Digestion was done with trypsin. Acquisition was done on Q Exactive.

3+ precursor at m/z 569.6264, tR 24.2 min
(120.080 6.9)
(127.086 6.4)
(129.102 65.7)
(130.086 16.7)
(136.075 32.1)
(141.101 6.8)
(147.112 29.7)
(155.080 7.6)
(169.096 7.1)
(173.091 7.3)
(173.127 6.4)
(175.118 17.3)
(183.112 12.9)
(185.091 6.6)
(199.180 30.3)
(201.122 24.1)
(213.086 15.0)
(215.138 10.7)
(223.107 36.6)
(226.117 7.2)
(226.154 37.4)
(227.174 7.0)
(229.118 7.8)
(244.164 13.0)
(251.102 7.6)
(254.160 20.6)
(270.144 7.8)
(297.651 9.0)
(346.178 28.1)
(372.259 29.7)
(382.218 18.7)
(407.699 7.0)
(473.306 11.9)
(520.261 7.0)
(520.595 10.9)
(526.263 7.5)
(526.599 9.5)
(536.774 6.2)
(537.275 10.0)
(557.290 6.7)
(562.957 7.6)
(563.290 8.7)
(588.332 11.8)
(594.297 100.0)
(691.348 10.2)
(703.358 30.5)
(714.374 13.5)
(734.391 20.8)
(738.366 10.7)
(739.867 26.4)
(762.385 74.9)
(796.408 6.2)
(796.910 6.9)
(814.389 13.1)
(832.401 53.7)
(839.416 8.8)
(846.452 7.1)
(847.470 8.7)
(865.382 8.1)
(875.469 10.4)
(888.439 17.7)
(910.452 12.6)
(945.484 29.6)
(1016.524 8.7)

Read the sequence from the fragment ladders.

With a charge of 3+, the precursor at m/z 569.6264 amounts to 1705.857 Da as a neutral molecule.

y-ion ladder, read starting at the C-terminus, from H2O plus a proton (19.018):
y1 147.112: +128.094 = K
y3 372.259: +225.147 = maybe K + P; order not shown
y4 473.306: +101.047 = T
y5 588.332: +115.026 = D
y6 703.358: +115.026 = D
y7 832.401: +129.043 = E
y8 945.484: +113.083 = L/I
y9 1016.524: +71.040 = A
What is left from the last y ion to MH+: 690.34 = an unassigned stretch

The b series is read from the N-terminus and starts from a proton (1.007):
b2 254.160: +253.153 = maybe P + R; order not shown
b3 382.218: +128.058 = Q
b5 594.297: +212.079 = maybe D + P; order not shown
b6 691.348: +97.051 = P
b7 762.385: +71.037 = A
b8 875.469: +113.084 = L/I

Reading, N- to C-terminus: {253.153}Q{212.079}PALEDDT{225.147}K (unresolved stretches are given as masses). L is written for L/I.

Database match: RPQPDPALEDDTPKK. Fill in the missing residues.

253.153: RP, 253.154 by calculation
212.079: PD, 212.080 by calculation
225.147: PK, 225.148 by calculation
Calculated mass 1705.864 Da; observed 1705.857 Da.

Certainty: very strong
Fragment annotation:
ion	m/z
y(1)-H2O	129.102
y(1)-NH3	130.086
PA-CO internal	141.101
y(1)	147.112
PA internal	169.096
PD-CO internal	185.091
PD internal	213.086
PQ internal	226.117
PK internal	226.154
b(2)	254.160
b(5) 2+	297.651
b(6) 2+	346.178
y(3)	372.259
b(3)	382.218
y(7)-H2O 2+	407.699
y(4)	473.306
y(10) 2+	557.290
y(5)	588.332
b(5)	594.297
b(6)	691.348
y(6)	703.358
a(7)	734.391
b(7)	762.385
y(7)-H2O	814.389
y(7)	832.401
a(8)	847.470
b(8)	875.469
y(8)	945.484
y(9)	1016.524